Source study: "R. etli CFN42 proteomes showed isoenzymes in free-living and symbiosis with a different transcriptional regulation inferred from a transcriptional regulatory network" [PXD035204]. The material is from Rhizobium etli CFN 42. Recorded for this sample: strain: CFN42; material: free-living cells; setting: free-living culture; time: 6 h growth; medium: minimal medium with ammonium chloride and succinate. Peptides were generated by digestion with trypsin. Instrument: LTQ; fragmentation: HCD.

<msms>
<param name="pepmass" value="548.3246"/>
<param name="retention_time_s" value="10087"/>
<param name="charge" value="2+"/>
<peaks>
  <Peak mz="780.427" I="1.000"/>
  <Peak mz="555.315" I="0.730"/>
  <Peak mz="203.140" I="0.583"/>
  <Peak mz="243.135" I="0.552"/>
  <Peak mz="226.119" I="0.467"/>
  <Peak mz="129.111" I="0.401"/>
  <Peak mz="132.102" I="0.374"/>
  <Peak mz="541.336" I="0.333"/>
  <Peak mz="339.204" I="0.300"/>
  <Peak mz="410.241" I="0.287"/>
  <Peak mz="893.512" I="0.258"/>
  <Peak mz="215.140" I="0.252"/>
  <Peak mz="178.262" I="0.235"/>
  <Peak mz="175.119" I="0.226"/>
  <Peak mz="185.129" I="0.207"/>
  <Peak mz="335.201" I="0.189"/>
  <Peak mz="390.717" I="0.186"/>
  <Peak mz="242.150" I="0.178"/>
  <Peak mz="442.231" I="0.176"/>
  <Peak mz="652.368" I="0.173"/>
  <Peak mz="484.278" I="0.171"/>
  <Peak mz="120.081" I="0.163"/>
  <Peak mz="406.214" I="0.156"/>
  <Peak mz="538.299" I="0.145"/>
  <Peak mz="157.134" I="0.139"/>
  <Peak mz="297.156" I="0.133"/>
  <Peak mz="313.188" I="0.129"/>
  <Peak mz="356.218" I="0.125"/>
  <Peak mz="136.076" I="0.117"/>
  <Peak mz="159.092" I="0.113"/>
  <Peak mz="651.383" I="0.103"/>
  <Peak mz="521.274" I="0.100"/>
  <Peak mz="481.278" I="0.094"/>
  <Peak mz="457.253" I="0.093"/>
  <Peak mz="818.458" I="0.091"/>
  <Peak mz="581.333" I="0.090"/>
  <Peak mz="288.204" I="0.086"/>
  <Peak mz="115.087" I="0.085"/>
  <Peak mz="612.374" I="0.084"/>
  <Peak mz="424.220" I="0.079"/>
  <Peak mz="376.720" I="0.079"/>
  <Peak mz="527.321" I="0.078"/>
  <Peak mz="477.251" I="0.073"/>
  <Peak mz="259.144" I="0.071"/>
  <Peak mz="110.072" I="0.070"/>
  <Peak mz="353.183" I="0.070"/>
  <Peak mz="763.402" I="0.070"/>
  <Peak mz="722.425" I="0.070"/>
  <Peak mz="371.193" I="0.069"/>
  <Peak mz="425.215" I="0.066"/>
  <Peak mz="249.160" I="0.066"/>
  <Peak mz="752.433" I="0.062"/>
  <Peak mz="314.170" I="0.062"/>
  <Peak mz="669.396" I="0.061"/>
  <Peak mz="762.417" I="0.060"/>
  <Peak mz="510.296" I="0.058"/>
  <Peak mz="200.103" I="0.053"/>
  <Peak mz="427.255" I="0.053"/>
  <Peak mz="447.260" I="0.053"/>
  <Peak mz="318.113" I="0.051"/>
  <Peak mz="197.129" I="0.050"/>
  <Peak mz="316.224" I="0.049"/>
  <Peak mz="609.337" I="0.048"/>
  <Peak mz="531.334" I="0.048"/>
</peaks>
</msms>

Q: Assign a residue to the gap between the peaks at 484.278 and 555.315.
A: The spacing comes out at 71.037. That corresponds to alanine (A), residue mass 71.037.

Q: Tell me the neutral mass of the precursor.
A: (m/z − 1.00728) × 2 = 1094.635 Da.

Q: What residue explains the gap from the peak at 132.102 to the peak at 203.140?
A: The peaks are 71.038 apart, matching alanine (A) with residue mass 71.037.

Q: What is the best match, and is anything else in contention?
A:
#1 LEIQAPQLAL (0.99)

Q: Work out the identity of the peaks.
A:
132.102 → y1
203.140 → y2
316.224 → y3
541.336 → y5
612.374 → y6
243.135 → b2
356.218 → b3
484.278 → b4
555.315 → b5
652.368 → b6
780.427 → b7
893.512 → b8
185.129 → y2-H2O
427.255 → y4-NH3
762.417 → b7-H2O
763.402 → b7-NH3
215.140 → a2
527.321 → a5
752.433 → a7
200.103 → internal-QA
226.119 → internal-PQ
242.150 → internal-IQ
297.156 → internal-QAP
313.188 → internal-IQA
339.204 → internal-PQL
353.183 → internal-EIQ-H2O
371.193 → internal-EIQ
410.241 → internal-IQAP
425.215 → internal-QAPQ
442.231 → internal-EIQA

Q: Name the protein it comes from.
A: Oxidoreductase protein (RHE_CH01518, Q2KA15), residues 395 to 404.